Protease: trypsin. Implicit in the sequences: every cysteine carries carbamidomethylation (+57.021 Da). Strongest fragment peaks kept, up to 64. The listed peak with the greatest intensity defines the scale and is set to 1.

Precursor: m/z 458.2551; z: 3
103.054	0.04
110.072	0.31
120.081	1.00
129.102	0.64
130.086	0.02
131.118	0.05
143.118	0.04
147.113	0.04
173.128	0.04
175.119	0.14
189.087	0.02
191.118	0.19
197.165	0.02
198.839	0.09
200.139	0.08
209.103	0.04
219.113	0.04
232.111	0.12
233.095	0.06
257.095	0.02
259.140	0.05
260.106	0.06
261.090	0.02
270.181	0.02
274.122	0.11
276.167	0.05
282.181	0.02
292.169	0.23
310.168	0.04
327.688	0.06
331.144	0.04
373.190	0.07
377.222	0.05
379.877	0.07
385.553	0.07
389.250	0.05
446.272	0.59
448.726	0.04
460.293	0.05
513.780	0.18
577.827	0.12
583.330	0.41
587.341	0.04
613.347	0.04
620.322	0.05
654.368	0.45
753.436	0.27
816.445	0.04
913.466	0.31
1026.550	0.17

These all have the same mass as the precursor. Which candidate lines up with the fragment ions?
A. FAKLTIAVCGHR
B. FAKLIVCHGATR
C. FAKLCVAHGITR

Candidate C. The b and y ion matches total 8 for A, 9 for B and 18 for C.

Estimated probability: 99%
Fragment ions:
110.07	imm(H)
120.08	imm(F)
175.12	y1
191.12	a2
200.14	internal AK
209.10	internal AH
219.11	b2
232.11	internal CV-CO
259.14	y2-NH3
260.11	internal CV
274.12	internal LC
276.17	y2
292.17	y5++
327.69	y6++
331.14	internal CVA
373.19	internal LCV
377.22	y7++
385.55	y10+++
389.25	y3
446.27	y4
448.73	y8-NH3++
460.29	b4
513.78	y9++
577.83	y10++
583.33	y5
613.35	y11++
620.32	b5
654.37	y6
753.44	y7
913.47	y8
1026.55	y9